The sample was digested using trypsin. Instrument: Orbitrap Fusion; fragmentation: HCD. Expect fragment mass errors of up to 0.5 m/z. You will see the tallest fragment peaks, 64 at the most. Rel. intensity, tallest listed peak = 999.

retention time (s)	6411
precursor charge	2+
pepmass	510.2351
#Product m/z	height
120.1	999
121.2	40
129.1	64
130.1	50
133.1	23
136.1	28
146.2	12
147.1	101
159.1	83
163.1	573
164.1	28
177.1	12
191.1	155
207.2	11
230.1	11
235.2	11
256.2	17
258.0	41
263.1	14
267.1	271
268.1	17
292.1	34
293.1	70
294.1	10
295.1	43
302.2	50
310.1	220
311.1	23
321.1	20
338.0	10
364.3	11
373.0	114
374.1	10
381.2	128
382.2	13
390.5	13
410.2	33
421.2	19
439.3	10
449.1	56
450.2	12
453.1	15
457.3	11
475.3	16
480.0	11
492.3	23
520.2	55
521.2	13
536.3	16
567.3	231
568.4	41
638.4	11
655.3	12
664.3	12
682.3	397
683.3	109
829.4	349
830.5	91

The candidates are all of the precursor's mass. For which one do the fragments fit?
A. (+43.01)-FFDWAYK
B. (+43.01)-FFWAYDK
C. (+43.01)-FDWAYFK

The peptide is (+43.01)-FFDWAYK (A). Compare the matched b and y ions: 9 for A, 5 for B and 6 for C.

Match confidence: good, 85%
Peak assignments: 120.1: Imm-F | 163.1: a1 | 682.3: y5 | 829.4: y6 | 567.3: y4 | 310.1: a2 or y2 | 191.1: b1 | 381.2: y3 | 683.3: y5 M+1 | 147.1: y1 | 830.5: y6 M+1 | 159.1: Imm-W | 293.1: y2-NH3 | 129.1: y1-H2O | 568.4: y4 M+1 | 136.1: Imm-Y | 321.1: b2-NH3 | 382.2: y3 M+1